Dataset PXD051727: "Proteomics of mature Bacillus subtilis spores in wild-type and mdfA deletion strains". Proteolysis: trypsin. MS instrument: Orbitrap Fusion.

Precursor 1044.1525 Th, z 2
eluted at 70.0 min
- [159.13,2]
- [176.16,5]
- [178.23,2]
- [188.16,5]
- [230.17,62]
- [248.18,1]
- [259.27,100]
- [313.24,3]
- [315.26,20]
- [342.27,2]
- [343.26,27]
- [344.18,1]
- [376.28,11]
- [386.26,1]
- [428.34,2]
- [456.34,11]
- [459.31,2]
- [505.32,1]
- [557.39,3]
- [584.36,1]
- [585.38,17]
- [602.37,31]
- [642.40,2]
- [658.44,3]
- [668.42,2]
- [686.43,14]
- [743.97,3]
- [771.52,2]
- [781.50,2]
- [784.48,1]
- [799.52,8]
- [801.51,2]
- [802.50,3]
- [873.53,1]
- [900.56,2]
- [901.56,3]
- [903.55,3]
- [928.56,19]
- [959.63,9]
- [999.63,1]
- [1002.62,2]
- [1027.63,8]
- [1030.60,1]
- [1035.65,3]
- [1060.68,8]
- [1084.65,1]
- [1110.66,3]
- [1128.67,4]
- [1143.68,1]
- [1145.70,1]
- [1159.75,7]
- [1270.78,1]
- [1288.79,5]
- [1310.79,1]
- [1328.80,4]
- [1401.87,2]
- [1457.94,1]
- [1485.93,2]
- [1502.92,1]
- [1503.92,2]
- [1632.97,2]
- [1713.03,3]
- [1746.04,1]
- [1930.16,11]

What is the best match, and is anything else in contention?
{"[TMT6plex]-IIETLEVTK[TMT6plex]PEK[TMT6plex]": "99%"}

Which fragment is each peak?
cleaved tag: 230.17
y3: 602.37
b1: 343.26
a1: 315.26
b6: 928.56
b3: 585.38
b4: 686.43
y1: 376.28
b2: 456.34
y4: 959.63
b7: 1027.63
y5: 1060.68
b5: 799.52
y6: 1159.75
y7: 1288.79
b8: 1128.67
a3: 557.39
a4: 658.44
b8-18: 1110.66
prec-17^2+: 1035.65
a2: 428.34
b9: 1485.93
b5-18: 781.50
b4-18: 668.42
a6: 900.56
y9 isotope: 1503.92
internal TK[TMT6plex]: 459.31
a5: 771.52
y8: 1401.87
a9: 1457.94
internal IET: 344.18
y2: 505.32
y9: 1502.92
y7-18: 1270.78
y3-18: 584.36
a7: 999.63

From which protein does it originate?
Uncharacterized protein YkzE (ykzE, O31659), residues 38 to 49.